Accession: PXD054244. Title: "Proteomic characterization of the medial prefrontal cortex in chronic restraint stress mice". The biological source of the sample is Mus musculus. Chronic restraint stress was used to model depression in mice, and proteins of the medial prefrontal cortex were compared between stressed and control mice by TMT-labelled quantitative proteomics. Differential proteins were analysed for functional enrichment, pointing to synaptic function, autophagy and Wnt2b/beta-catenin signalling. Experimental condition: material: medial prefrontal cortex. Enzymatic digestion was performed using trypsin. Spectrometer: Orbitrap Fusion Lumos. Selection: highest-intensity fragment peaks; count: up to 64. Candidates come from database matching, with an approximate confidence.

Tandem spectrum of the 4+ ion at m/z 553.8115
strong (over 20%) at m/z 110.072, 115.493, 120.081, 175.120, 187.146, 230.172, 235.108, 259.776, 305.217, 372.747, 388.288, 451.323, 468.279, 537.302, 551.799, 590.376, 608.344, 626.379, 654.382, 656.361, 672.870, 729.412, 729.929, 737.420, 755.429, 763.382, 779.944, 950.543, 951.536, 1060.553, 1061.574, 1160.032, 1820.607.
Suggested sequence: [+304.2071]-YSVTLELNEDHRK[+304.2071] (confident)
Chemical formula: C85[13C]14H160N22[15N]4O30; Calculated mass: 2211.2145 Da; Backbone bonds with an ion: 8 of 12; Protein's organism: Mus musculus; Residues the ladder does not order: S2-V3, N8-D10, H11-R12
Ions assigned: [(110.072, "imm. H"), (305.217, "whole tag"), (372.747, "y3++"), (451.323, "y1"), (468.279, "b1"), (537.302, "b2-H2O"), (551.799, "y6++"), (608.344, "y7++"), (626.379, "a3"), (654.382, "b3"), (672.870, "y8++"), (729.412, "y9++"), (737.420, "b4-H2O"), (755.429, "b4"), (779.944, "y10++")]